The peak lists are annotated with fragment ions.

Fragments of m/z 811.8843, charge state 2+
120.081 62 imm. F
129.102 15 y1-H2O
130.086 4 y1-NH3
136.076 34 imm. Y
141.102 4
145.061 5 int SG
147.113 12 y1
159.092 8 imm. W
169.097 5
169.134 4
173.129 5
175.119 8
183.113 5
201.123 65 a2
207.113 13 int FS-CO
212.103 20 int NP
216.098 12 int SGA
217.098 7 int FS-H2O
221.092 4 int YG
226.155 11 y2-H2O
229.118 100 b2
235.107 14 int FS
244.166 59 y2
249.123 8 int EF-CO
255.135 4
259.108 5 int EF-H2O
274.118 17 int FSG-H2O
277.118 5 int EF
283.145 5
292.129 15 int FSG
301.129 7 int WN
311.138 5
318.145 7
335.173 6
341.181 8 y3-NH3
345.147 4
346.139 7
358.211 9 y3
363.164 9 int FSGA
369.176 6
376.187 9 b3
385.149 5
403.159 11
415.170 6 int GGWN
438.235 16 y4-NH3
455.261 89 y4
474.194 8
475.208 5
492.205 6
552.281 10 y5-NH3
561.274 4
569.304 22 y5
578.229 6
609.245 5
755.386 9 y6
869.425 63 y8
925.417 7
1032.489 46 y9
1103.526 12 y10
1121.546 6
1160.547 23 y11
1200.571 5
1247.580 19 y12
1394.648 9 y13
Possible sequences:
1. VEFSGAYGGWNPNPK [near certain]
Formula: C75H103N19O22; Calculated monoisotopic mass: 1621.7525 Da; Mass error: +0.9 ppm; Backbone bonds with an ion: 12 of 14; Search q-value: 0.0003

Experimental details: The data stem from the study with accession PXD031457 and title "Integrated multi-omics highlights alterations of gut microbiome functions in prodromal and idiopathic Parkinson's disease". The sample: organism: human gut metagenome; material: feces. The protease here was trypsin. Run on Q Exactive HF.